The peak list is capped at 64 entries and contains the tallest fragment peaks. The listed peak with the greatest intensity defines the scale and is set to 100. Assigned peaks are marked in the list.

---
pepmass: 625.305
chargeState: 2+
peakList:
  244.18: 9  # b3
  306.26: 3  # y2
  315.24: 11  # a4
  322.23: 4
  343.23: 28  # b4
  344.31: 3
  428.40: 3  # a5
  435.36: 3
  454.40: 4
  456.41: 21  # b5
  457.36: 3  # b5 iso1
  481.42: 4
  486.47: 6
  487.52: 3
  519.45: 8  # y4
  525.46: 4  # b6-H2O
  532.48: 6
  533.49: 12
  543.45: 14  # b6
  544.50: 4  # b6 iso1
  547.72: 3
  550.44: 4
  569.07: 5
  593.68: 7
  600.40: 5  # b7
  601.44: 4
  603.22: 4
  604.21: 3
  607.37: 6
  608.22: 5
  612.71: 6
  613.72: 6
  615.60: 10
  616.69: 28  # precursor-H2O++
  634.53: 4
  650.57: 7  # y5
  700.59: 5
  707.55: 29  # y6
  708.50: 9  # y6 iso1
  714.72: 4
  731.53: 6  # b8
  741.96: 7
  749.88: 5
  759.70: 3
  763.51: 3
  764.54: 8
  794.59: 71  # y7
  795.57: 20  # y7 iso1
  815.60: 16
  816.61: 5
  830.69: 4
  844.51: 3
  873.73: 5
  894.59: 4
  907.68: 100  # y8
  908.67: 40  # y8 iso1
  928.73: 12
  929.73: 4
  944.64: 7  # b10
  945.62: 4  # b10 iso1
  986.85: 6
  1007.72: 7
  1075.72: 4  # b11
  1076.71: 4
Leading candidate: DAGVISGMNVMR
P(correct): 0.99
Other possibilities: nothing close
Modifications: none; Share of listed intensity explained: 67%; Cleavages seen: 8 of 11; Species: Selaginella moellendorffii; Observed mass: 1248.595 Da; Order not fixed by the main ion series: D1-G3, N9-V10

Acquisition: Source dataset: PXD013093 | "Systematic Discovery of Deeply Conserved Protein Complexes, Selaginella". Species of origin: Selaginella moellendorffii. The sample: run type: fraction series; material: green tissue; extract: native protein extract, size exclusion chromatography; fraction: SEC fraction 20. Proteolysis was carried out with trypsin. Instrument of acquisition: Orbitrap Fusion Lumos. Expect fragment mass errors of up to 0.5 m/z.